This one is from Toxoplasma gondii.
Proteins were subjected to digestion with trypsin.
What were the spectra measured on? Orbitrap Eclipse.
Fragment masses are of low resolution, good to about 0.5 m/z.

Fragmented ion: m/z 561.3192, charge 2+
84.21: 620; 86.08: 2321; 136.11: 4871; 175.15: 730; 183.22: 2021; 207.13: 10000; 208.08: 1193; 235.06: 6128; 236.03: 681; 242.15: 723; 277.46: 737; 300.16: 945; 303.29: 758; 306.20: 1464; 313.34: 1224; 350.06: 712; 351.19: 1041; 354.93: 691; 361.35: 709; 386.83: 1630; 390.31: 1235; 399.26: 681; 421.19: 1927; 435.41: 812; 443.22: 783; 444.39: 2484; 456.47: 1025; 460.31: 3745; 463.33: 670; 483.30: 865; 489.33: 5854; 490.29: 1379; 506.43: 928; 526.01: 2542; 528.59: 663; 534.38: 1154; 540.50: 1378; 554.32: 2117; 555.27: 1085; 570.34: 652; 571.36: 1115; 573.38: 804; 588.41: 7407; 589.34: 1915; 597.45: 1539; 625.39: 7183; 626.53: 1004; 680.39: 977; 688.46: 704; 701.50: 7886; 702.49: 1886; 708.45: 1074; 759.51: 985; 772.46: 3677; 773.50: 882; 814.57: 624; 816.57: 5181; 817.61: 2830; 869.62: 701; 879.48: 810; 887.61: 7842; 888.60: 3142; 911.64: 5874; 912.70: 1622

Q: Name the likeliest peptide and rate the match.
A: AYADLVVSRK (prob. 99%)

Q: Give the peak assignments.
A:
  207.13 a2+
  701.50 y6+
  887.61 y8+
  588.41 y5+
  235.06 b2+
  489.33 y4+
  816.57 y7+
  136.11 imm. Y
  888.60 y8+ 13C
  817.61 y7+ 13C
  526.01 y9++
  444.39 y8++
  86.08 imm. L/I
  421.19 b4+
  589.34 y5+ 13C
  702.49 y6+ 13C
  306.20 b3+
  490.29 y4+ 13C
  390.31 y3+
  534.38 b5+
  571.36 y5-NH3+
  351.19 y6++
  303.29 y2+
  869.62 y8-H2O+
  570.34 y5-H2O+

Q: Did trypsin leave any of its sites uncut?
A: Yes, 1: after R9.

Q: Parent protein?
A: Uncharacterized protein (TGME49_266630, A0A125YLZ6), residues 4 to 13.